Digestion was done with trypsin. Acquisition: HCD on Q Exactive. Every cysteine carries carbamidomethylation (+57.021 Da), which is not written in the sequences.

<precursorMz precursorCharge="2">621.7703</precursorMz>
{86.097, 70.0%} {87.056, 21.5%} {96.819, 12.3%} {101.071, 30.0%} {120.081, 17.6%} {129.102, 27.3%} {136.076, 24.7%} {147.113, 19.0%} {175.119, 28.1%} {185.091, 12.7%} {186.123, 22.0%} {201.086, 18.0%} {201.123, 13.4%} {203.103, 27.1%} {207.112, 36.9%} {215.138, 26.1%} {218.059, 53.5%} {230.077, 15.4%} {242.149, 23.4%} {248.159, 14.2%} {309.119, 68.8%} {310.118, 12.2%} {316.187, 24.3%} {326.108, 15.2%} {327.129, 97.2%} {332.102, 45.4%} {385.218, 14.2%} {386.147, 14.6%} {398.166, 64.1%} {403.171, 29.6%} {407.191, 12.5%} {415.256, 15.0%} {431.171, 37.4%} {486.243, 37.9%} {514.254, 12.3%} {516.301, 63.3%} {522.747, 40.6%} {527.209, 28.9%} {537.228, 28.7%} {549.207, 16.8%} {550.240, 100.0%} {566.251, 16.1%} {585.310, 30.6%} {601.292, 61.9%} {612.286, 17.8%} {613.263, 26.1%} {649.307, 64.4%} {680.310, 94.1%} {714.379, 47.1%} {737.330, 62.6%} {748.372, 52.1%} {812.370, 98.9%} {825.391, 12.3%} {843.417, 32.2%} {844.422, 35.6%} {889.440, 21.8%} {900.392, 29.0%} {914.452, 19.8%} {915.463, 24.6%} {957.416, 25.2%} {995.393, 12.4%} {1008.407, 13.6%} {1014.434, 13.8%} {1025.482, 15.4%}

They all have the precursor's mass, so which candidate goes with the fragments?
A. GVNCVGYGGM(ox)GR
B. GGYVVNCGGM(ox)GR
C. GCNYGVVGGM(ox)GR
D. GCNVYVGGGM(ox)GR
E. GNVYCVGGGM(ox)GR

D, GCNVYVGGGM(ox)GR. In terms of matched b and y ions, the counts are 3 for A, 2 for B, 5 for C, 8 for D and 3 for E.

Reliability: 0.99
Interpreted peaks: {"immonium N": 87.056, "immonium Y": 136.076, "y1": 175.119, "b2": 218.059, "b3": 332.102, "b4": 431.171, "y6-CH4SO": 486.243, "y6": 550.240, "y7-CH4SO": 585.310, "parent-NH3^2+": 613.263, "y7": 649.307, "y8-CH4SO": 748.372, "y8": 812.370, "y10": 1025.482}